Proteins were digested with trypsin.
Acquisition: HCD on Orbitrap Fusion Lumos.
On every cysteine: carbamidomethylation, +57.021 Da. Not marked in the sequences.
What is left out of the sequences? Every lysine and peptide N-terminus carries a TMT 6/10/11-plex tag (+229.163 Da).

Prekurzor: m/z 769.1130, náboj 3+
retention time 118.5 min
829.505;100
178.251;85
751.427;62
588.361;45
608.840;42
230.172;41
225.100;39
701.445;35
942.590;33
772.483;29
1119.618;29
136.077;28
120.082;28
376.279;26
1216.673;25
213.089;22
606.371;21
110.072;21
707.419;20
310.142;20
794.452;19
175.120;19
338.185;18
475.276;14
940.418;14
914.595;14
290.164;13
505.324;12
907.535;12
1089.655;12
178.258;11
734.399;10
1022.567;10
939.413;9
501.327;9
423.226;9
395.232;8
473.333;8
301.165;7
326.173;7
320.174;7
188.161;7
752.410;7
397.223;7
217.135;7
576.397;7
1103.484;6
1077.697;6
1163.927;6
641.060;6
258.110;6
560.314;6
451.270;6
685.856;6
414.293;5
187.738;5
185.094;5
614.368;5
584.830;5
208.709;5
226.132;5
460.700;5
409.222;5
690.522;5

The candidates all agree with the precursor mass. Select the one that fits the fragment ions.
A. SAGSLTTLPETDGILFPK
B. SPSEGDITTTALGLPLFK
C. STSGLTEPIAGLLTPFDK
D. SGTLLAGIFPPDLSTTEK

SGTLLAGIFPPDLSTTEK, choice D.

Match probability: 0.99
Peaks accounted for: 376.279 is y1, 505.324 is y2, 606.371 is y3, 707.419 is y4, 794.452 is y5, 907.535 is y6, 1022.567 is y7, 1119.618 is y8, 560.314 is y8^2, 1216.673 is y9, 608.840 is y9^2, 475.276 is b3, 588.361 is b4, 701.445 is b5, 772.483 is b6, 829.505 is b7, 942.590 is b8, 1089.655 is b9, 914.595 is a8, 185.094 is PD-CO internal, 213.089 is PD internal, 310.142 is PPD internal, 326.173 is PDL internal, 423.226 is PPDL internal, 120.082 is F immonium, 230.172 is tag ion